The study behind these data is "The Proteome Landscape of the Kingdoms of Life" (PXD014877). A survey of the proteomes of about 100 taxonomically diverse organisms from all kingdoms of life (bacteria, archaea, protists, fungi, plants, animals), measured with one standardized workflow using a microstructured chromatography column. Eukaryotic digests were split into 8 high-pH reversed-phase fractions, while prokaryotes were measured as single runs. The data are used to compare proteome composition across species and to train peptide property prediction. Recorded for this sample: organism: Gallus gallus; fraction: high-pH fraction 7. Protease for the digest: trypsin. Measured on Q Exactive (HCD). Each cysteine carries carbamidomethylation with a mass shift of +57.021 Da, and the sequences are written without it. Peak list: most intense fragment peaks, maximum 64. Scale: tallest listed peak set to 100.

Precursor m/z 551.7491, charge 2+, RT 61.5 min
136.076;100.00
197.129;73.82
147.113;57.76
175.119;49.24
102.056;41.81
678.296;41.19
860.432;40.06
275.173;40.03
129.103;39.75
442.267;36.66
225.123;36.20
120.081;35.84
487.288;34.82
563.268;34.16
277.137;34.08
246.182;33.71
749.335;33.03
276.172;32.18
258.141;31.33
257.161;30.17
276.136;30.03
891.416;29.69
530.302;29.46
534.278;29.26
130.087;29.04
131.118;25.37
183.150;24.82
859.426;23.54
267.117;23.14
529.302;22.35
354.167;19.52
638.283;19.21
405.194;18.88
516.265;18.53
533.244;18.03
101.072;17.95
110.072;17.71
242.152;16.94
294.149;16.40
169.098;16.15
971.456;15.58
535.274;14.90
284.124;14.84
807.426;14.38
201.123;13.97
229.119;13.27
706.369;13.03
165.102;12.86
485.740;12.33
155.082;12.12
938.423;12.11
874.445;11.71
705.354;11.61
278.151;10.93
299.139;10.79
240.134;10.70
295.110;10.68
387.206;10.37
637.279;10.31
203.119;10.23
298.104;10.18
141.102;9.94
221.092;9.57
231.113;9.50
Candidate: [Gln->pyro-Glu]-QIEADSDDVK, probability 99%
Modifications: cyclisation to pyroglutamate on the N-terminus | Formula: C45H71N11O21 | Theoretical neutral mass: 1101.4826 Da | Bonds covered: 6 of 9 | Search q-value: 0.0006 | Protein match: THO complex subunit 1 (THOC1, A0A1L1RME0) | Position in protein: 608-617 | Order not shown by the fragments: Q1-I2, S6-D8
Peaks accounted for:
136.076;100.00 unassigned
197.129;73.82 a2
147.113;57.76 y1
175.119;49.24 unassigned
102.056;41.81 imm E
678.296;41.19 y6
860.432;40.06 unassigned
275.173;40.03 unassigned
129.103;39.75 y1-H2O
442.267;36.66 unassigned
225.123;36.20 b2
120.081;35.84 unassigned
487.288;34.82 unassigned
563.268;34.16 y5
277.137;34.08 unassigned
246.182;33.71 y2
749.335;33.03 y7
276.172;32.18 unassigned
258.141;31.33 unassigned
257.161;30.17 unassigned
276.136;30.03 unassigned
891.416;29.69 unassigned
530.302;29.46 unassigned
534.278;29.26 unassigned
130.087;29.04 y1-NH3
131.118;25.37 unassigned
183.150;24.82 unassigned
859.426;23.54 unassigned
267.117;23.14 unassigned
529.302;22.35 unassigned
354.167;19.52 b3
638.283;19.21 unassigned
405.194;18.88 unassigned
516.265;18.53 unassigned
533.244;18.03 unassigned
101.072;17.95 imm Q
110.072;17.71 unassigned
242.152;16.94 unassigned
294.149;16.40 unassigned
169.098;16.15 unassigned
971.456;15.58 unassigned
535.274;14.90 unassigned
284.124;14.84 unassigned
807.426;14.38 unassigned
201.123;13.97 unassigned
229.119;13.27 unassigned
706.369;13.03 unassigned
165.102;12.86 unassigned
485.740;12.33 unassigned
155.082;12.12 unassigned
938.423;12.11 unassigned
874.445;11.71 unassigned
705.354;11.61 unassigned
278.151;10.93 unassigned
299.139;10.79 unassigned
240.134;10.70 unassigned
295.110;10.68 unassigned
387.206;10.37 unassigned
637.279;10.31 unassigned
203.119;10.23 unassigned
298.104;10.18 unassigned
141.102;9.94 unassigned
221.092;9.57 unassigned
231.113;9.50 unassigned